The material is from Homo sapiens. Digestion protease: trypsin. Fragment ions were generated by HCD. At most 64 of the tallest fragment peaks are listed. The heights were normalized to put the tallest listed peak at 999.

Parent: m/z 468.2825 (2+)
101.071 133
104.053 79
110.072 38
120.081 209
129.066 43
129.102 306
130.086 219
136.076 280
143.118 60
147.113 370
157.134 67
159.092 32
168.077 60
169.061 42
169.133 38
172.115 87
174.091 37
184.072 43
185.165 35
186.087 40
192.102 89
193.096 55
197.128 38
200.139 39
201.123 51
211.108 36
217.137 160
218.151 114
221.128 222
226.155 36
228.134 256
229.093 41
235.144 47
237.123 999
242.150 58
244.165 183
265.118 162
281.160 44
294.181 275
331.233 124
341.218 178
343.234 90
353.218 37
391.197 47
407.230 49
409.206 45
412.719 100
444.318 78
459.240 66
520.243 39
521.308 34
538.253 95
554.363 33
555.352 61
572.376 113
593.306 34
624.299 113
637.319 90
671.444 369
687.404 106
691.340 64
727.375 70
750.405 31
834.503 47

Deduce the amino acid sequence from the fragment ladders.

Neutral precursor mass: 934.550 Da, from m/z 468.2825 at charge 2+.

Stepping through the y ions from the C-terminus, beginning from water plus a proton (19.018):
y1 147.113: +128.095 = K
y2 218.151: +71.038 = A
y3 331.233: +113.082 = L/I
y4 444.318: +113.085 = L/I
y5 572.376: +128.058 = Q
y6 671.444: +99.068 = V
y7 834.503: +163.059 = Y
Interval from the last y ion to the full peptide (MH+): 101.05 = T

Result: TYVQIIAK, 934.549 Da (calculated). These steps cannot tell L from I.

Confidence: 99%
Interpreted peaks: imm(Q) at 101.071, y1-H2O+ at 129.102, y1-NH3+ at 130.086, imm(Y) at 136.076, y1+ at 147.113, y2-H2O+ at 200.139, y2-NH3+ at 201.123, y2+ at 218.151, internal VQ at 228.134, a2+ at 237.123, internal QI at 242.150, b2+ at 265.118, y3+ at 331.233, internal VQI at 341.218, internal YVQ at 391.197, y4+ at 444.318, y5-NH3+ at 555.352, y5+ at 572.376, y6+ at 671.444, y7+ at 834.503